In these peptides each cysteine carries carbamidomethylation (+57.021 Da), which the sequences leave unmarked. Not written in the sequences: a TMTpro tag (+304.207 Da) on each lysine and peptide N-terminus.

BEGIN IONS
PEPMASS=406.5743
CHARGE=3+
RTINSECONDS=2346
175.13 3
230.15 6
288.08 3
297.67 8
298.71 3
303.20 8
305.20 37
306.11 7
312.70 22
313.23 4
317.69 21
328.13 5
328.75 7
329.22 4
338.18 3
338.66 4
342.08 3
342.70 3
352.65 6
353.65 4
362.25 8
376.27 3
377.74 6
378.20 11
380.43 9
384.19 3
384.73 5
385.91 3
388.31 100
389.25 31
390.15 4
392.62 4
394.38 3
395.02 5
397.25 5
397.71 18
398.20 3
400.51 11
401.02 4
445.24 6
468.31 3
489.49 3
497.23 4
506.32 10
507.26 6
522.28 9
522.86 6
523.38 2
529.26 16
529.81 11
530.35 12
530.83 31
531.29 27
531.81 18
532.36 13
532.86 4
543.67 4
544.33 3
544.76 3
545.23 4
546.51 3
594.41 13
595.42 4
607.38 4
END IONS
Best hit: YRPPAPGR
ID confidence: very likely
Molecular formula: C49[13C]7H89N15[15N]2O13; Theoretical neutral mass: 1216.7001 Da; Precursor mass error: +0.8 ppm; Intensity explained: 9%; Order not fixed by the main ion series: P3-G7
Annotated peaks: 175.13 -> y1; 594.41 -> y6; 468.31 -> b1; 312.70 -> b2 2+; 522.28 -> b7 2+; 595.42 -> y6 M+1

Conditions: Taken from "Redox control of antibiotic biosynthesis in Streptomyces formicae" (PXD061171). The sample derives from Streptomyces formicae. Recorded for this sample: material: whole-cell biomass; medium: SFM agar; time: 5 days growth. The proteins underwent trypsin digestion. MS2 spectra: CID, acquired on Orbitrap Eclipse. The fragment scans are low resolution (about ±0.5 m/z).